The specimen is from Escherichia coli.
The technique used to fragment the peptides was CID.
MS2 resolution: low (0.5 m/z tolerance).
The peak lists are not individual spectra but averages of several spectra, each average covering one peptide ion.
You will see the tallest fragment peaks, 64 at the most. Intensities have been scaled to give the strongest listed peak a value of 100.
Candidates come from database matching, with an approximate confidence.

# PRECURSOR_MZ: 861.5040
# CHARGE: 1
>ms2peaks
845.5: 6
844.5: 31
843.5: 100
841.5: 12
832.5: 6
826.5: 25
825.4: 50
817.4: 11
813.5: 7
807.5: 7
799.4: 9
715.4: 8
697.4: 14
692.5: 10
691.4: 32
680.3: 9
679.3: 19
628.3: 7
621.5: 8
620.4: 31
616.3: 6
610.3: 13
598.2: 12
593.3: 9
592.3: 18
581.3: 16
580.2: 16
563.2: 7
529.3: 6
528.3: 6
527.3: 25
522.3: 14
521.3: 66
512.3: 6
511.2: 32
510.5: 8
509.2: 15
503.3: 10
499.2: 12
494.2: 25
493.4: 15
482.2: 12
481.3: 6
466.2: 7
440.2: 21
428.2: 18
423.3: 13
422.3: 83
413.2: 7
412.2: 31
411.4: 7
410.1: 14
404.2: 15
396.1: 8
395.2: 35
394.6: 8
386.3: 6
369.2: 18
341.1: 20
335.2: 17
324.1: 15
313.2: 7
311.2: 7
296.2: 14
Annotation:
- y3 +TSK, 335.2
- y5 +VS, 521.3
- y6 +V, 620.4
- y7 +A, 691.4
- b5, 440.2
- b6 +S, 527.3
- y4-H2O, 404.2
- y5-H2O, 503.3
- b7-H2O, 610.3
- b8-H2O, 697.4
- a5, 412.2
- b5-H2O or y4, 422.3
- prec-H2O, 843.5
- y5+i, 522.3
- b6+i, 528.3
- y6+i, 621.5
- y7+i, 692.5
Hits:
1) GIAVVSTSK | 99%
Mods: none; Elemental formula: C37H68N10O13; Calculated mass: 860.4967 Da; Bonds covered: 5 of 8; Protein: Small ribosomal subunit protein uS8 (rpsH, P0A7W7); Residues whose order the peaks leave open: G1-I2, T7-K9